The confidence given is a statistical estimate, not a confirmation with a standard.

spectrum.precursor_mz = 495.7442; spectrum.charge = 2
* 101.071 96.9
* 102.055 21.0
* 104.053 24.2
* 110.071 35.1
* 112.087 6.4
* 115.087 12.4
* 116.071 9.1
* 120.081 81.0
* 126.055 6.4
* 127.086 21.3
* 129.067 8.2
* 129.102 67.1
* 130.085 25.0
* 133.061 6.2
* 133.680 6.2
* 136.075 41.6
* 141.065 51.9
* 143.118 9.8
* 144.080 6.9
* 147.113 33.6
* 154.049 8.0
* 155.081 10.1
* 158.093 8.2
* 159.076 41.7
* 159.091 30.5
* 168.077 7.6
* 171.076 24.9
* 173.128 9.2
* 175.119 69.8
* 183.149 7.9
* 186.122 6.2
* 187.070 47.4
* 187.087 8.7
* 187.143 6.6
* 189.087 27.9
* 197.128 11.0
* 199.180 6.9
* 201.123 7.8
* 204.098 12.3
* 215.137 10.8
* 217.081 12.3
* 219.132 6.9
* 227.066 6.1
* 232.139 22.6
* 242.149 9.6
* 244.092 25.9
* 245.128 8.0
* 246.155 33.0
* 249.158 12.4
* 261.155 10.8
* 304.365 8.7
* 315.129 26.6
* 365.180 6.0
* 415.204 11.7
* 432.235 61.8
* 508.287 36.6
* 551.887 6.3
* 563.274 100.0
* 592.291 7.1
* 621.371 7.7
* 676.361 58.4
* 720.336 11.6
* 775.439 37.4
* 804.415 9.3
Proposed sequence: ADQLMWAR 0.99
Error: -1.5 ppm
Matched intensity: 43%
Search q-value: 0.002
Measured neutral mass: 989.474 Da
Assignments:
563.274 → y4
101.071 → Imm-Q
175.119 → y1
432.235 → y3
676.361 → y5
187.070 → b2
159.076 → a2
246.155 → y2
159.091 → Imm-W
315.129 → b3
104.053 → Imm-M
415.204 → y3-NH3
804.415 → y6
158.093 → y1-NH3
112.087 → Imm-R-NH3

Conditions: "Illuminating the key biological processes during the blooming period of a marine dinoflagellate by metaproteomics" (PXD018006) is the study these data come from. Sample organism: Prorocentrum donghaiense. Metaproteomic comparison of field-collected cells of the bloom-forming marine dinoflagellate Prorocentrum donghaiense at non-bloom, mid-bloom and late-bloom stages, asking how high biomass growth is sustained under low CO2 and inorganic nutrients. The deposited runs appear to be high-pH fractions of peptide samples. Proteolysis was carried out with trypsin. Measured on Q Exactive HF (HCD).